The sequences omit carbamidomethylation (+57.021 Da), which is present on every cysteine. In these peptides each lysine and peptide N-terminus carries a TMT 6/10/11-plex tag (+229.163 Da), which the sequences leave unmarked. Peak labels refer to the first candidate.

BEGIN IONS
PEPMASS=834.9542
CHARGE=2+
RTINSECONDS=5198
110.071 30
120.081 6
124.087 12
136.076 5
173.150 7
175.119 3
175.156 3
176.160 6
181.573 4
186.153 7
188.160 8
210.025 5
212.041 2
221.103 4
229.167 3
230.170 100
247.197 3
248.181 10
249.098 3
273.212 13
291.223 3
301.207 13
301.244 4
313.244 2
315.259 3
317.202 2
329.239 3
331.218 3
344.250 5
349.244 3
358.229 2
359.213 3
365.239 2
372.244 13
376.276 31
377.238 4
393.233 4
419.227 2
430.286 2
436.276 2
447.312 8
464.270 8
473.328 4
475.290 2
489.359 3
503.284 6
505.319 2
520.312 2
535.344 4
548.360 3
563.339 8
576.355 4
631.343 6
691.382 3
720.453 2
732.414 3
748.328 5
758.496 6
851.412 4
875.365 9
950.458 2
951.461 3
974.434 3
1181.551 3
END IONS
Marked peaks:
y(1)	376.276
y(2)	489.359
b(1)	301.207
b(2)	372.244
b(3)	503.284
b(4)	631.343
b(7)	950.458
a(1)	273.212
a(2)	344.250
a(3)	475.290
immonium F	120.081
intact tag	230.170
Likeliest peptide: AAMQFGDTEIK
Assignment confidence: 0.99
Modified residues: only the fixed ones
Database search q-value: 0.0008
Species: Mus musculus
Order not shown by the fragments: F5-D7, T8-E9

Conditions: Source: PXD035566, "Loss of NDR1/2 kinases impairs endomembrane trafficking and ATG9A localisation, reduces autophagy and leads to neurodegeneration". The sample was obtained from Mus musculus. Sample details: strain: C57BL/6J background; material: hippocampus; time: postnatal day 20; extract: total proteome (phospho-enrichment flow-through), high-pH reversed-phase fraction; tmt mix: 5 control and 5 Ndr1/2 double knockout hippocampi; fraction: high-pH fraction 4. Proteins were digested with trypsin. Run on Orbitrap Eclipse, fragmented with HCD.